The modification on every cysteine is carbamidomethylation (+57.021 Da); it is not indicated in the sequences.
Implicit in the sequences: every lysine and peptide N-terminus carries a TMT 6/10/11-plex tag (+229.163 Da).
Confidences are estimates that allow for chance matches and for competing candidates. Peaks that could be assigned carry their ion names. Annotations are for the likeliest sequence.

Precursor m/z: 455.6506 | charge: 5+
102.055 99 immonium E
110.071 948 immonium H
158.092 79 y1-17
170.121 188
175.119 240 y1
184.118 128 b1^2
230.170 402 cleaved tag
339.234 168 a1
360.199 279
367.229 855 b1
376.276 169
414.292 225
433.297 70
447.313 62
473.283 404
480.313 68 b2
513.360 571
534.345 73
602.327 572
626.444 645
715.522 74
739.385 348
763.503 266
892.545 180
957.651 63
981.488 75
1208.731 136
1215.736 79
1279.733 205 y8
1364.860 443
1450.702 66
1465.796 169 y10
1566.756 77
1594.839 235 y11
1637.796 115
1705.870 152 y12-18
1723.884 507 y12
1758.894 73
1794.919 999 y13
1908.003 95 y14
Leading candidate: HIAEEADRKYEEVAR (confidence 0.99)
Calculated monoisotopic mass: 2273.2170 Da
Cleavages seen: 7 of 14
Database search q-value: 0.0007
Order not fixed by the main ion series: A6-D7, R8-A14

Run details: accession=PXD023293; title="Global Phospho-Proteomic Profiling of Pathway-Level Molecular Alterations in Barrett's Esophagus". The sample material stems from Homo sapiens. Sample conditions: material: esophageal biopsy; multiplexed: Barrett's esophagus, paired adjacent normal and non-Barrett's control biopsies. Protein cleavage by trypsin. Acquisition instrument: Q Exactive HF-X. Fragments with a clear isotope pattern were recalculated as singly charged ions.